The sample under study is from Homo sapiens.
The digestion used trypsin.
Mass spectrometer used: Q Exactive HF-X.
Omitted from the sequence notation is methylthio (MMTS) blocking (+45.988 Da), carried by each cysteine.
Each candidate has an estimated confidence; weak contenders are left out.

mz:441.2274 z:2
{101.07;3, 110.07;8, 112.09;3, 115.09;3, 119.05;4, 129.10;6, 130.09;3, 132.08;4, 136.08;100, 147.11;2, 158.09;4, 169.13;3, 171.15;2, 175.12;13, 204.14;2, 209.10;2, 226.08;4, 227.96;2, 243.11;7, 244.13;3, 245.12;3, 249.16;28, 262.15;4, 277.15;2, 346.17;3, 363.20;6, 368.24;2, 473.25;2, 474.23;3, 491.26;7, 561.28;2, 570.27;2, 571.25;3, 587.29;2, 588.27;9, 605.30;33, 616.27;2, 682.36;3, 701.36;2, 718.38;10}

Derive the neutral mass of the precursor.
880.440 Da, found by subtracting 1.00728 from the m/z and multiplying the difference by 2.

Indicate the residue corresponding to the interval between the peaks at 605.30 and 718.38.
The gap is 113.08, which matches leucine or isoleucine (L/I), residue mass 113.08.

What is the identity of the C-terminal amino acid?
Arginine (R)

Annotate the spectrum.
{"175.12": "y1", "262.15": "y2", "363.20": "y3", "491.26": "y4", "605.30": "y5", "718.38": "y6", "277.15": "b2", "158.09": "y1-NH3", "245.12": "y2-NH3", "346.17": "y3-NH3", "473.25": "y4-H2O", "474.23": "y4-NH3", "587.29": "y5-H2O", "588.27": "y5-NH3", "701.36": "y6-NH3", "249.16": "a2", "243.11": "internal-NQ", "101.07": "immonium Q", "112.09": "immonium R-NH3", "136.08": "immonium Y"}

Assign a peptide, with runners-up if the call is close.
{"YLNQTSR": "99%"}

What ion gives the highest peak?
Ion immonium Y is the peak at m/z 136.08: the immonium ion of tyrosine.

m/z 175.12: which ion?
m/z 175.12, ion y1, the last residue (R), charge 1+.

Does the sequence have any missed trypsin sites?
Zero missed sites.